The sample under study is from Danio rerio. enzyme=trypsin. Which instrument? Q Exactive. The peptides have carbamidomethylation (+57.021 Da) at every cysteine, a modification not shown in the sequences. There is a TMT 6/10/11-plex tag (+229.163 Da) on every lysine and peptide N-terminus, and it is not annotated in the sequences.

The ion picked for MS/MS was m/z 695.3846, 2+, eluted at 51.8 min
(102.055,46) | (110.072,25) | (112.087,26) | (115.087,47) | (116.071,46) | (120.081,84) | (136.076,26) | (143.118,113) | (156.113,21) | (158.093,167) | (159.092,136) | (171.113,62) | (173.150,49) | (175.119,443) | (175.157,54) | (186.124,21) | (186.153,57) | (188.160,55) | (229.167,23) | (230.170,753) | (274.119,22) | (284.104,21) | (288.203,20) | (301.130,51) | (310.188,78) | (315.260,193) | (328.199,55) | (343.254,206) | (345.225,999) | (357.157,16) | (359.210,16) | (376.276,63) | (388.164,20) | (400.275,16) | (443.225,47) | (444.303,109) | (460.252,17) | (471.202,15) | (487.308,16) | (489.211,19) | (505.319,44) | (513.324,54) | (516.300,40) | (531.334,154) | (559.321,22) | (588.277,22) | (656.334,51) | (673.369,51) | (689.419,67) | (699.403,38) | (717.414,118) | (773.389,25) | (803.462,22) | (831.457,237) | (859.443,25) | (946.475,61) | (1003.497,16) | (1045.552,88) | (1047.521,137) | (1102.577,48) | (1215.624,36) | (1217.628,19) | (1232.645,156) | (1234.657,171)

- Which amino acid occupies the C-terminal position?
  That is arginine (R).

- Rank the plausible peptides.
  ITSWNVDGLR (0.99)

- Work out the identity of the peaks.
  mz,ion
112.09,imm R-NH3
143.12,int(GL-CO)
158.09,y1-NH3
159.09,imm W
171.11,int(GL)
175.12,y1
230.17,tag ion
274.12,int(SW)
288.20,y2
301.13,int(WN)
315.26,a1
328.20,y3-NH3
343.25,b1
345.23,y3
388.16,int(SWN)
443.23,y4-NH3
444.30,b2
460.25,y4
489.21,int(TSWN)
513.32,b3-H2O
531.33,b3
559.32,y5
656.33,y6-NH3
673.37,y6
689.42,a4
699.40,b4-H2O
717.41,b4
803.46,a5
831.46,b5
859.44,y7
946.48,y8
1045.55,b7
1047.52,y9
1102.58,b8

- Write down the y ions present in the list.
  y1, y2, y3, y4, y5, y6, y7, y8 and y9.

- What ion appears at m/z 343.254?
  The signal at m/z 343.254 is annotated b1: the first residue (I), charge 1+.